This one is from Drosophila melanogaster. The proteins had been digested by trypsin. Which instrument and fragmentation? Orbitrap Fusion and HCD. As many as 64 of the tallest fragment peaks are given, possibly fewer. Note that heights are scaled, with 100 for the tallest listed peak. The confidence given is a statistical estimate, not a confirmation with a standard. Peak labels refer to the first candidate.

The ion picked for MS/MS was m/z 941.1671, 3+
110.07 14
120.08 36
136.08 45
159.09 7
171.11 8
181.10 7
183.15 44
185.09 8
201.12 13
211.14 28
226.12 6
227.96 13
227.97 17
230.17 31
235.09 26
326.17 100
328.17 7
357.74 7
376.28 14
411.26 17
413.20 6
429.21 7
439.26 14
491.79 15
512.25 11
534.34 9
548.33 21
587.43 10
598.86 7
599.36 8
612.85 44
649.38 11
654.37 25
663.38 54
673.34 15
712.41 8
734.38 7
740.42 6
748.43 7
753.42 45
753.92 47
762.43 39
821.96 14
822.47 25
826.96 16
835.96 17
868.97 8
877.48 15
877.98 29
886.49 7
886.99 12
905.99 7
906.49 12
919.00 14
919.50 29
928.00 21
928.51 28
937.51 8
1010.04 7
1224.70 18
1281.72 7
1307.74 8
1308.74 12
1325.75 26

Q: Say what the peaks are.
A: 235.09 -> y2 | 673.34 -> y6 | 587.43 -> b1 | 491.79 -> b4++ | 548.33 -> b5++ | 1224.70 -> b6 | 612.85 -> b6++ | 1325.75 -> b7 | 663.38 -> b7++ | 762.43 -> b9++ | 835.96 -> b10++ | 886.49 -> b11++ | 1307.74 -> b7-H2O | 654.37 -> b7-H2O++ | 753.42 -> b9-H2O++ | 826.96 -> b10-H2O++ | 877.48 -> b11-H2O++ | 928.00 -> b12-H2O++ | 1010.04 -> b13-NH3++ | 183.15 -> int(IP-CO) | 201.12 -> int(IS) | 211.14 -> int(IP) | 326.17 -> int(PID) | 439.26 -> int(IPID) | 110.07 -> immonium H | 120.08 -> immonium F | 136.08 -> immonium Y | 230.17 -> tag ion | 753.92 -> b9-H2O++ M+1 | 877.98 -> b11-H2O++ M+1 | 886.99 -> b11++ M+1 | 928.51 -> b12-H2O++ M+1 | 1308.74 -> b7-H2O M+1

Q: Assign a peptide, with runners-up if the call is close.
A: [TMT6plex]-K[TMT6plex]HEELETPTFTTYIPIDISE
Conf.: secure

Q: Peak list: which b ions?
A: b1, b4, b5, b6, b7, b9, b10 and b11.

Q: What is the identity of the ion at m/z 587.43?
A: Identity of m/z 587.43: b1 - the first residue (K), charge 1+.

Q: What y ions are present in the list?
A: y2 and y6.